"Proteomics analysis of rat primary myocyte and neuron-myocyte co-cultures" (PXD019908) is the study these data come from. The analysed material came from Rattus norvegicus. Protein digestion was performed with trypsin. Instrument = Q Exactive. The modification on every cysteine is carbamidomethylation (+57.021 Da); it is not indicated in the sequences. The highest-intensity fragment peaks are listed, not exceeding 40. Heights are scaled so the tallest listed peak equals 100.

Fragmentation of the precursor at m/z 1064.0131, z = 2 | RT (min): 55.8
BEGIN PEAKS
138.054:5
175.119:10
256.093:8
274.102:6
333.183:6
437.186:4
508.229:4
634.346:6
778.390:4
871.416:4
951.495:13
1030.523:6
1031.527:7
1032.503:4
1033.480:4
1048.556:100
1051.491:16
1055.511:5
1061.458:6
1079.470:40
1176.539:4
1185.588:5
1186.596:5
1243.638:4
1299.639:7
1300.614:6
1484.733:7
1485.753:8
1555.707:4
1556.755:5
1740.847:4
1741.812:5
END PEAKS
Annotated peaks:
  175.12 y1
  256.09 b3-H2O
  274.10 b3
  333.18 y3
  634.35 y6
  778.39 y16++
  951.50 y9
  1030.52 y10-H2O
  1031.53 y10-NH3
  1048.56 y10
  1051.49 a13
  1055.51 prec-NH3++
  1061.46 b13-H2O
  1079.47 b13
  1176.54 b14
  1185.59 y11
  1186.60 y11 M+1
  1299.64 y13
  1484.73 y15
  1740.85 y19
What it could be: {"GSELGGAAGQGGHPPGYTSLASR": "99%"}
PTMs: none
Molecular formula: C89H139N29O32
Theoretical neutral mass: 2126.0141 Da
Share of listed intensity explained: 82%